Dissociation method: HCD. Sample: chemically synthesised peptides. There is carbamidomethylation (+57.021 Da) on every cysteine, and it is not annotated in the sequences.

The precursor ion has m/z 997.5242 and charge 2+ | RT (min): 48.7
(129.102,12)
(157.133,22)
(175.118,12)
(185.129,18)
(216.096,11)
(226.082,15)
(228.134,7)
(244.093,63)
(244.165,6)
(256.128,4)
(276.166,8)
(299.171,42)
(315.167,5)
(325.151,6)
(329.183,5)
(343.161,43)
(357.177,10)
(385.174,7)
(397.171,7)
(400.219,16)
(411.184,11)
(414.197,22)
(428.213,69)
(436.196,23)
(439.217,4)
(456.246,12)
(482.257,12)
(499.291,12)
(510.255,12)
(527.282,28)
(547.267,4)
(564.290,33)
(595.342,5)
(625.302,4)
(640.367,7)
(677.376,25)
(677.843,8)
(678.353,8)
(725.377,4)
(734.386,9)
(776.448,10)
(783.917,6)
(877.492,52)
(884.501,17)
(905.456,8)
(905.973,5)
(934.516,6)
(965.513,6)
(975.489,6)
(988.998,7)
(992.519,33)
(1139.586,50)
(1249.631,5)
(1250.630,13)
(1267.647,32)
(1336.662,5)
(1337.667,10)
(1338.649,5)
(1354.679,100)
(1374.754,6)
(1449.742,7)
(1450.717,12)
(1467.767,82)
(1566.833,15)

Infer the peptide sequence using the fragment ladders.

The precursor, m/z 997.5242 with charge state 2+, has neutral mass 1993.034 Da.

y series | from C-terminus | start H2O + H+ (19.018):
y1 175.118: +156.100 = R
y2 276.166: +101.048 = T
y3 436.196: +160.030 = C(+57.02)
y4 564.290: +128.094 = K
y5 677.376: +113.086 = L/I
y6 776.448: +99.072 = V
y7 877.492: +101.044 = T
y8 992.519: +115.027 = D
y9 1139.586: +147.067 = F
y10 1267.647: +128.061 = Q
y11 1354.679: +87.032 = S
y12 1467.767: +113.088 = L/I
y13 1566.833: +99.066 = V
End of the y ladder to MH+: 427.21 = an unresolved gap

b-ion ladder, read starting at the N-terminus, from a single proton (1.007):
b2 185.129: +184.122 = possibly A + L/I
b3 299.171: +114.042 = N
b4 428.213: +129.042 = E
b5 527.282: +99.069 = V
b6 640.367: +113.085 = L/I

Combined: [gap 184.122]NEVLSQFDTVLKCTR. These steps give only the mass of each gap. L is written for L/I.

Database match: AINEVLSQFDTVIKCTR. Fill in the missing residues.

The gap of 184.122 is AI, calculated 184.121.
Whole peptide: calculated 1993.030 Da, measured 1993.034.

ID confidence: 99%
What each peak is:
- 157.133: a2
- 175.118: y1
- 185.129: b2
- 216.096: internal SQ
- 226.082: internal NE-18
- 228.134: internal IN
- 244.093: internal NE
- 276.166: y2
- 299.171: b3
- 325.151: internal NEV-18
- 329.183: internal LSQ
- 343.161: internal NEV
- 357.177: internal INE
- 400.219: a4
- 411.184: b4-17
- 428.213: b4
- 436.196: y3
- 456.246: internal INEV
- 499.291: a5
- 510.255: b5-17
- 527.282: b5
- 547.267: y4-17
- 564.290: y4
- 640.367: b6
- 677.376: y5
- 677.843: y11^2+
- 725.377: y12-18^2+
- 734.386: y12^2+
- 776.448: y6
- 783.917: y13^2+
- 877.492: y7
- 905.456: y15^2+
- 975.489: y8-17
- 992.519: y8
- 1139.586: y9
- 1249.631: y10-18
- 1250.630: y10-17
- 1267.647: y10
- 1336.662: y11-18
- 1354.679: y11
- 1449.742: y12-18
- 1467.767: y12
- 1566.833: y13